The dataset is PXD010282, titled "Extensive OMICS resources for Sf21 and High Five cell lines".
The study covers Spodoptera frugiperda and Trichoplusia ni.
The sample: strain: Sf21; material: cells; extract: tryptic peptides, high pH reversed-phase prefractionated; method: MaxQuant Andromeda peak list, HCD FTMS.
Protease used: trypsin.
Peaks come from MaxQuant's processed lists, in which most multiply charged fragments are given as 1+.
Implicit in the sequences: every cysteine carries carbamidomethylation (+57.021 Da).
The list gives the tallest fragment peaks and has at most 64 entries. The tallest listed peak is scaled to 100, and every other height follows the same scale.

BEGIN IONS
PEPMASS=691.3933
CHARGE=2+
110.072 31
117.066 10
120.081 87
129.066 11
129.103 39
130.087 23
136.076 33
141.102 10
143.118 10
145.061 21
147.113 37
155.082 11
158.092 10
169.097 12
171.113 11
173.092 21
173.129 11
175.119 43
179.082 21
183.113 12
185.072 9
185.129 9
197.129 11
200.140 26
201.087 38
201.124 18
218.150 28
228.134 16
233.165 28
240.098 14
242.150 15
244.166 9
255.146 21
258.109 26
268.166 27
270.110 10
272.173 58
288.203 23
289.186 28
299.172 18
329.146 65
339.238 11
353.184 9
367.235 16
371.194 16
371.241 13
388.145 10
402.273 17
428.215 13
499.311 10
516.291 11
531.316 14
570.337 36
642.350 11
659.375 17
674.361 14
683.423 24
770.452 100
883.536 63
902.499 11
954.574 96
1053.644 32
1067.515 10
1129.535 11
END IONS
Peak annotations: y1 (175.12); y2 (272.17); y3 (371.24); y5 (570.34); y6 (683.42); y7 (770.45); y8 (883.54); y9 (954.57); y10 (1053.64); b2 (201.09); b3 (329.15); b4 (428.22); y1-NH3 (158.09); y2-NH3 (255.15); a2 (173.09); internal VA-CO (143.12); internal VA (171.11); internal LS-CO (173.13); internal LS-H2O (183.11); internal AL (185.13); internal VP (197.13); internal QV-CO (200.14); internal LS (201.12); internal QV (228.13); internal EQ-H2O (240.10); internal EQ (258.11); internal QVA (299.17)
Putative peptide: AEQVALSIAQVPR
Certainty: very high
Other possibilities: none
Modifications: none | Monoisotopic mass: 1380.7725 Da | Explained intensity: 54% | Cleavages seen: 10 of 12 | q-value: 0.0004